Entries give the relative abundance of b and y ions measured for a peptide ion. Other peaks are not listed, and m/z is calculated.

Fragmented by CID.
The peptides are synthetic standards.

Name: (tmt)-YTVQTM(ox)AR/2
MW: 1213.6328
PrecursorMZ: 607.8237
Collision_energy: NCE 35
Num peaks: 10
175.119 122 y1
246.156 82 y2
393.191 693 y3
494.281 469 b2
593.350 510 b3
622.298 184 y5
721.408 775 b4
822.456 999 b5
969.491 285 b6
1040.528 306 b7

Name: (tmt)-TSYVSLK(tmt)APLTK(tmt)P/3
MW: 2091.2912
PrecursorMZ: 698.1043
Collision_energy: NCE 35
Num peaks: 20
473.328 111 y2
574.376 166 y3
581.313 111 b3
606.908 333 y7²⁺
619.381 666 b7²⁺
654.900 999 b8²⁺
663.450 111 y8²⁺
680.382 666 b4
687.460 111 y4
706.966 55 y9²⁺
756.500 111 y10²⁺
759.968 166 b10²⁺
767.414 111 b5
784.513 610 y5
810.492 111 b11²⁺
838.032 55 y11²⁺
855.550 222 y6
880.498 111 b6
881.548 277 y12²⁺
1237.756 111 b7

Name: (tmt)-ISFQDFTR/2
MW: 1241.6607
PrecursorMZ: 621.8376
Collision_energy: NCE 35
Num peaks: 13
276.167 10 y2
343.254 100 b1
423.235 629 y3
430.286 60 b2
538.262 30 y4
577.355 70 b3
666.321 20 y5
705.413 100 b4
813.389 60 y6
820.440 999 b5
900.421 330 y7
967.509 110 b6
1068.556 100 b7

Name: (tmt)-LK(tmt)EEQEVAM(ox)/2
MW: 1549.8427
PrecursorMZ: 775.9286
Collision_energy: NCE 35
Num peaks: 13
479.802 55 b4²⁺
543.832 74 b5²⁺
608.353 462 b6²⁺
657.887 999 b7²⁺
693.406 814 b8²⁺
700.512 55 b2
722.303 19 y6
829.555 37 b3
958.597 37 b4
1086.656 37 b5
1215.698 37 b6
1314.767 55 b7
1385.804 37 b8

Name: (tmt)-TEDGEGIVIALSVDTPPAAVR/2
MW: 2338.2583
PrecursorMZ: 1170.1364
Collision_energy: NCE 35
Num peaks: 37
345.224 10 y3
460.260 70 b2
513.314 50 y5
563.317 10 y11²⁺
575.287 539 b3
610.367 200 y6
632.309 50 b4
704.912 30 y14²⁺
711.415 999 y7
761.352 190 b5
789.964 20 y16²⁺
818.373 210 b6
826.442 100 y8
854.486 10 y17²⁺
882.996 30 y18²⁺
925.510 80 y9
931.457 330 b7
940.510 20 y19²⁺
1005.031 50 y20²⁺
1012.542 310 y10
1030.525 410 b8
1125.626 310 y11
1143.609 370 b9
1196.663 270 y12
1214.647 260 b10
1309.747 300 y13
1327.731 220 b11
1408.816 210 y14
1414.763 80 b12
1513.831 20 b13
1521.900 40 y15
1578.921 220 y16
1628.858 589 b14
1707.964 20 y17
1729.906 80 b15
1764.985 390 y18
1880.012 50 y19

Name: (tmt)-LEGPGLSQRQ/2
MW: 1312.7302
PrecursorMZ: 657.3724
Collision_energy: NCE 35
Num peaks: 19
303.178 10 y2
343.254 250 b1
344.690 10 y6²⁺
393.217 10 y7²⁺
431.236 30 y3
472.297 789 b2
518.268 100 y4
529.318 250 b3
584.338 999 b9²⁺
626.371 40 b4
631.352 40 y5
683.393 170 b5
688.374 30 y6
785.426 190 y7
796.477 400 b6
842.448 959 y8
883.509 170 b7
971.490 370 y9
1011.567 150 b8